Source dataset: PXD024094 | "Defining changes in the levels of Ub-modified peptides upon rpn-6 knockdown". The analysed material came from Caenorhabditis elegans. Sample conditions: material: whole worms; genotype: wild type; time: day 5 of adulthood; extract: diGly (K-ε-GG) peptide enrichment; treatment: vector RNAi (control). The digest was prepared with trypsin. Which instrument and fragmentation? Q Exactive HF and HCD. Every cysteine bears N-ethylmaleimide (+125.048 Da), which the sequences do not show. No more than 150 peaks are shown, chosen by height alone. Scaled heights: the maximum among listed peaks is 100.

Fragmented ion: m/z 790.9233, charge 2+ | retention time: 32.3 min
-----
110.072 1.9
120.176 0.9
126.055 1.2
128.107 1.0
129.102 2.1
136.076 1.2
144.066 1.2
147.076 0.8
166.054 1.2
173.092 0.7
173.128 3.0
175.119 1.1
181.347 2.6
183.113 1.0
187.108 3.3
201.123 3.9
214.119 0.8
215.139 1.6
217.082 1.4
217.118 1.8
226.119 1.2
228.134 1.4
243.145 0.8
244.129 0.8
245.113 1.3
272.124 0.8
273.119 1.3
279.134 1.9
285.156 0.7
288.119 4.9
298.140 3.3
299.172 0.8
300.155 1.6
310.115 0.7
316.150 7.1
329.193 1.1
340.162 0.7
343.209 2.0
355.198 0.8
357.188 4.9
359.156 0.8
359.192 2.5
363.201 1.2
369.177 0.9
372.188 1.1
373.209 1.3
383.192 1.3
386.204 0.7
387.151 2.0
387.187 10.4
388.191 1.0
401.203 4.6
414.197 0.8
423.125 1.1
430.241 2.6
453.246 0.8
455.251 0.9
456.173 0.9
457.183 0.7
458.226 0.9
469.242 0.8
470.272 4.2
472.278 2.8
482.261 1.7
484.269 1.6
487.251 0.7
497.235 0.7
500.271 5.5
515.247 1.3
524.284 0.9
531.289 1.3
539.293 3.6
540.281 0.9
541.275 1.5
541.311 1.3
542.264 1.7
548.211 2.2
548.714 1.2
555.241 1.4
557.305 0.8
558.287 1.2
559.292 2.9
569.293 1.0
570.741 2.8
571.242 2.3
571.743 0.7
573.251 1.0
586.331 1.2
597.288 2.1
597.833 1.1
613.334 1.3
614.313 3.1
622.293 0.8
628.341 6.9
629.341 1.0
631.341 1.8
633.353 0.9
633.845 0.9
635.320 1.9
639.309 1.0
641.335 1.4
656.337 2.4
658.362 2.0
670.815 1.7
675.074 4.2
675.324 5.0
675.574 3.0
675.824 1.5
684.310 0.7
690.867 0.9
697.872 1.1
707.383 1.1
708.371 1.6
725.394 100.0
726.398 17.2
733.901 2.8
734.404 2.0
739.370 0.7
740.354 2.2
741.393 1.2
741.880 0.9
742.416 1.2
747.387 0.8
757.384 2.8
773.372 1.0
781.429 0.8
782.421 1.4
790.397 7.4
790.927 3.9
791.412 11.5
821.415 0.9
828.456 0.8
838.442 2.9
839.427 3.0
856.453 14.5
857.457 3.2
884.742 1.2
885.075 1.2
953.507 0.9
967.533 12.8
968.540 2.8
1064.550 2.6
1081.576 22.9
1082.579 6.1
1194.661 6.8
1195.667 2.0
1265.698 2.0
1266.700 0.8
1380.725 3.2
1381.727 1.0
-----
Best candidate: VTDALNK[+114.0429]PPTSRPA (0.99)
PTMs: a diglycine remnant of ubiquitin on K7; Protein: Proteasomal ubiquitin receptor ADRM1 homolog (rpn-13, Q09289); Protein positions: 124-137; Species: Caenorhabditis elegans; Observed mass: 1579.832 Da; Cleavage: one end was not made by the enzyme; Order not fixed by the main ion series: P13-A14
Assigned peaks: [(173.128, "a(2)"), (183.113, "b(2)-H2O"), (187.108, "y(2)"), (201.123, "b(2)"), (217.082, "internal TD"), (228.134, "internal LN"), (288.119, "internal TDA"), (298.140, "b(3)-H2O"), (299.172, "internal ALN"), (300.155, "internal DAL"), (316.150, "b(3)"), (329.193, "internal NK[+114.0429]-CO"), (343.209, "y(3)"), (357.188, "internal NK[+114.0429]"), (359.192, "a(4)"), (363.201, "y(7)²⁺"), (369.177, "b(4)-H2O"), (383.192, "internal PPTS"), (387.187, "b(4)"), (388.191, "b(4)+i"), (401.203, "internal TDAL"), (414.197, "internal DALN"), (430.241, "y(4)"), (470.272, "internal LNK[+114.0429]"), (472.278, "a(5)"), (482.261, "b(5)-H2O"), (484.269, "y(8)²⁺"), (500.271, "b(5)"), (531.289, "y(5)"), (539.293, "internal PPTSR"), (541.311, "internal ALNK[+114.0429]"), (597.288, "b(6)-NH3"), (597.833, "y(10)²⁺"), (614.313, "b(6)"), (628.341, "y(6)"), (629.341, "y(6)+i"), (633.353, "y(11)²⁺"), (690.867, "y(12)²⁺"), (697.872, "b(12)²⁺"), (707.383, "y(7)-H2O"), (708.371, "y(7)-NH3"), (725.394, "y(7)"), (726.398, "y(7)+i"), (741.393, "y(13)²⁺"), (790.927, "prec²⁺"), (828.456, "a(7)"), (838.442, "b(7)-H2O"), (839.427, "b(7)-NH3"), (856.453, "b(7)"), (857.457, "b(7)+i"), (953.507, "b(8)"), (967.533, "y(8)"), (968.540, "y(8)+i"), (1064.550, "y(9)-NH3"), (1081.576, "y(9)"), (1082.579, "y(9)+i"), (1194.661, "y(10)"), (1195.667, "y(10)+i"), (1265.698, "y(11)"), (1266.700, "y(11)+i"), (1380.725, "y(12)"), (1381.727, "y(12)+i")]